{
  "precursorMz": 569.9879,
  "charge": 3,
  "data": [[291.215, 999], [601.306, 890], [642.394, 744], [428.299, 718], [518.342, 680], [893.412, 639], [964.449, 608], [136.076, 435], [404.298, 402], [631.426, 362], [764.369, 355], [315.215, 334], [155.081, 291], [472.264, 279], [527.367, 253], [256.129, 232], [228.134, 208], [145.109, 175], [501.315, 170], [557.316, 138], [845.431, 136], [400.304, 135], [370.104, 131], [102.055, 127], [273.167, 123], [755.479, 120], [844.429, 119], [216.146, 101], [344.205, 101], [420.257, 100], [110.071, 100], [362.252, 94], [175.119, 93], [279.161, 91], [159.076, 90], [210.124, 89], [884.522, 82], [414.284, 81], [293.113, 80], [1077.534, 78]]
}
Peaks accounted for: 102.055 is imm(E) | 136.076 is imm(Y) | 145.109 is tag ion | 228.134 is LN internal | 273.167 is b1 | 291.215 is y1 | 293.113 is EY internal | 344.205 is b2 | 404.298 is y2 | 472.264 is b3 | 501.315 is y3-NH3 | 518.342 is y3 | 601.306 is b4 | 631.426 is y4 | 764.369 is b5 | 893.412 is b6 | 964.449 is b7 | 1077.534 is b8
ID: (itraq4)-QAQEYEALLNIK(itraq4)
Confidence: confident, 99%
Modified residues: an iTRAQ 4-plex tag on the N-terminus and an iTRAQ 4-plex tag on K12; Chemical formula: C71[13C]6H126N18[15N]2O23; Theoretical neutral mass: 1706.9447 Da; Precursor error: -1.6 ppm; Protein: Keratin, type I cytoskeletal 18 (Krt18, P05784); Residues: 352-363; Organism: Mus musculus; Precursor neutral mass: 1706.942 Da; Order not shown by the fragments: none

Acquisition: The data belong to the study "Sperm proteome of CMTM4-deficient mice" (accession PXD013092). The sample analysed here came from Mus musculus. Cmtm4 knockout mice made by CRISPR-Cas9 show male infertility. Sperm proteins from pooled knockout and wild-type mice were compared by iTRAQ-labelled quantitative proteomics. Sample conditions: material: sperm; itraq mix: Cmtm4 knockout and wild type. Proteolytic enzyme: trypsin. Instrument: Q Exactive.